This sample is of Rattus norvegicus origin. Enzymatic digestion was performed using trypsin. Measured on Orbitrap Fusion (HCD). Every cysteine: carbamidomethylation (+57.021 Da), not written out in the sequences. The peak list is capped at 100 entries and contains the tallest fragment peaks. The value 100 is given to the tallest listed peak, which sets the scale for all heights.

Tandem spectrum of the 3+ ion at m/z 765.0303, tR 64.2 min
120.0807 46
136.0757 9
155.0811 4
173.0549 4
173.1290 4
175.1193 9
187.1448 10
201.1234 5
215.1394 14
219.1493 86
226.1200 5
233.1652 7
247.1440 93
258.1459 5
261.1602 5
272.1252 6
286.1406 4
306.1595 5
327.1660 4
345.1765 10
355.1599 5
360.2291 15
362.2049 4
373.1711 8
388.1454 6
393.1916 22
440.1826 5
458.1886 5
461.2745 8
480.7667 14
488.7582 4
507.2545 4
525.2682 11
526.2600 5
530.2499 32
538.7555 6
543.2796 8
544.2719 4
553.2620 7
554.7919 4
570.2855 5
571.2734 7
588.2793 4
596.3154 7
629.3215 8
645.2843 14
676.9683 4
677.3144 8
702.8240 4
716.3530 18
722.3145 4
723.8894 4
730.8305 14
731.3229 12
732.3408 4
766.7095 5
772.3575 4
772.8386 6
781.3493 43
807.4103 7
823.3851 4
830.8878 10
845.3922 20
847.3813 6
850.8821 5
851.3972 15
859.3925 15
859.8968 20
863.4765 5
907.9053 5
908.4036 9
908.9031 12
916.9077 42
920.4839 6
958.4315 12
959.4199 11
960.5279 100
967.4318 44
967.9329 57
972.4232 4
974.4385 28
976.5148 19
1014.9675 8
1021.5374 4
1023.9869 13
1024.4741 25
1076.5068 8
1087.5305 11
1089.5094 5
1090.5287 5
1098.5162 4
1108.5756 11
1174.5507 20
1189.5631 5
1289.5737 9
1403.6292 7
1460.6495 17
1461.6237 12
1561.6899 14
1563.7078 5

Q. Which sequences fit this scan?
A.
* VFLTDGVTGNDSLEESVHSMR - firm, 99%

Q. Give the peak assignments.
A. 247.1440 [b2], 219.1493 [a2], 967.9329 [y18^2+ isotope], 120.0807 [imm F], 967.4318 [y18^2+], 781.3493 [y14^2+], 916.9077 [y17^2+], 530.2499 [y4], 974.4385 [y8], 393.1916 [y3], 845.3922 [y7], 859.8968 [y16^2+ isotope], 1174.5507 [y10], 716.3530 [y6], 1460.6495 [y13], 859.3925 [y16^2+], 360.2291 [b3], 1561.6899 [y14], 645.2843 [y11^2+], 215.1394 [int LT], 730.8305 [y13^2+], 1023.9869 [y19^2+], 908.9031 [y17-17^2+ isotope], 958.4315 [y18-18^2+], 1087.5305 [y9], 187.1448 [int LT-28], 830.8878 [y15^2+], 175.1193 [y1], 908.4036 [y17-17^2+], 1289.5737 [y11], 1014.9675 [y19-18^2+], 461.2745 [b4], 373.1711 [int TDGV], 629.3215 [y5], 233.1652 [int FL-28], 1403.6292 [y12], 772.8386 [y14-17^2+], 272.1252 [int DGV], 388.1454 [int TGND], 907.9053 [y17-18^2+], 850.8821 [y16-17^2+], 261.1602 [int FL], 201.1234 [int VT], 258.1459 [int GVT], 306.1595 [y2], 544.2719 [y9^2+], 362.2049 [int FLT], 722.3145 [y13-17^2+], 173.1290 [int VT-28], 173.0549 [int DG]

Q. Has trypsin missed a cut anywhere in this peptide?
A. None.